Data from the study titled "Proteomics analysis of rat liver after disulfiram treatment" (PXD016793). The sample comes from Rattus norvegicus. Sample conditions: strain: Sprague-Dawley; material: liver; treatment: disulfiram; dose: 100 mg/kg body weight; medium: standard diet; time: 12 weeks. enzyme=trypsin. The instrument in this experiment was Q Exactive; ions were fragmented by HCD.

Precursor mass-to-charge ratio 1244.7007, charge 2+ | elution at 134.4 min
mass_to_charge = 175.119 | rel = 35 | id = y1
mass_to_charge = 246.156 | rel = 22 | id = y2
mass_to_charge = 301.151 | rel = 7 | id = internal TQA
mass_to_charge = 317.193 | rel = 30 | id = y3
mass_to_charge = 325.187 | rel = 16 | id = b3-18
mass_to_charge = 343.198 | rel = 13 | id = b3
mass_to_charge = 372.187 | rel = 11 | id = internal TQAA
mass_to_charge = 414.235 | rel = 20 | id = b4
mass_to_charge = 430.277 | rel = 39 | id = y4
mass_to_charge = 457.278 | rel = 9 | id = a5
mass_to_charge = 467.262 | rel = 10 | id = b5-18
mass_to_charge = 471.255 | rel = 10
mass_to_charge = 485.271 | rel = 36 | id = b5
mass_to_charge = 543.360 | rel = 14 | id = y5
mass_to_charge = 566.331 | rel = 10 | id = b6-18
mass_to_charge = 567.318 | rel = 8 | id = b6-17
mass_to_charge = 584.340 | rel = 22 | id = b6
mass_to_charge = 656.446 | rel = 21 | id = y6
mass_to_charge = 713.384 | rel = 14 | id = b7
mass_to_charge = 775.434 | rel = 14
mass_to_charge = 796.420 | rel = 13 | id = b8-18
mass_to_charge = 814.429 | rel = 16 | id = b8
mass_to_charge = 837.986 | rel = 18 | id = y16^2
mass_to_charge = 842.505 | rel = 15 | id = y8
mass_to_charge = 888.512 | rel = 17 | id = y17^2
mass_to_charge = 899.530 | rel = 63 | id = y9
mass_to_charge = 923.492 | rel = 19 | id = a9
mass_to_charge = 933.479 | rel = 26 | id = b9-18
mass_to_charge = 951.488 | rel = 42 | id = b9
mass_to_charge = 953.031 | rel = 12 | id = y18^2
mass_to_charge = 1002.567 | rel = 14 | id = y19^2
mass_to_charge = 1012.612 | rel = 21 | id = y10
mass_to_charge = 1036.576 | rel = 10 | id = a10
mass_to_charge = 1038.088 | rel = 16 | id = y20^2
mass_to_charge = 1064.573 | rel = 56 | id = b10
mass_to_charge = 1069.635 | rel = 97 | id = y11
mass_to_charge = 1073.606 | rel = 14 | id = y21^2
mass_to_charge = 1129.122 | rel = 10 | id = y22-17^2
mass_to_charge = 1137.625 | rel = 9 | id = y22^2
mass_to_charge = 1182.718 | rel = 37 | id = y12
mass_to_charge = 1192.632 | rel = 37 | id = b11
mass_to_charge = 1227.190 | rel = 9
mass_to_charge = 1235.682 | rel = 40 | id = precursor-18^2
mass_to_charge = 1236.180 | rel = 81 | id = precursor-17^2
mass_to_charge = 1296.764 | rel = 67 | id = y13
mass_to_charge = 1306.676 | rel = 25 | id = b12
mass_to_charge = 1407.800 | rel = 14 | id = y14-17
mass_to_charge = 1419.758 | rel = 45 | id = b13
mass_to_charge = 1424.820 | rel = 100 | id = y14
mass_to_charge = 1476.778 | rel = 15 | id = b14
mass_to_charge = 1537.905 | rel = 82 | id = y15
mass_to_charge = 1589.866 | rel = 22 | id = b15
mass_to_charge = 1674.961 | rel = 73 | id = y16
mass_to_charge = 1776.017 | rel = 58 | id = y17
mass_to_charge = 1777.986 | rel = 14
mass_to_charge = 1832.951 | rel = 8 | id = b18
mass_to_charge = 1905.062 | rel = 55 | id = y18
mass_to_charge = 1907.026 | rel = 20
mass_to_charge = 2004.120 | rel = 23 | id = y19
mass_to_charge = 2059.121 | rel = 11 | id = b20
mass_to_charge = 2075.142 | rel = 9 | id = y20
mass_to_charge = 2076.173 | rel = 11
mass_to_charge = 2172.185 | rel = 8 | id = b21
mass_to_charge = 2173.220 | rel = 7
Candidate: LTQAAVETHLQNLGLGGELILAAR [99%]
Modifications: none
Elemental formula: C109H186N32O34
Theoretical neutral mass: 2487.3809 Da
Precursor mass error: +2.4 ppm
Intensity explained: 95%
Species: Rattus norvegicus
Precursor neutral mass: 2487.387 Da
Order taken from the database: L1-T2, G17-E18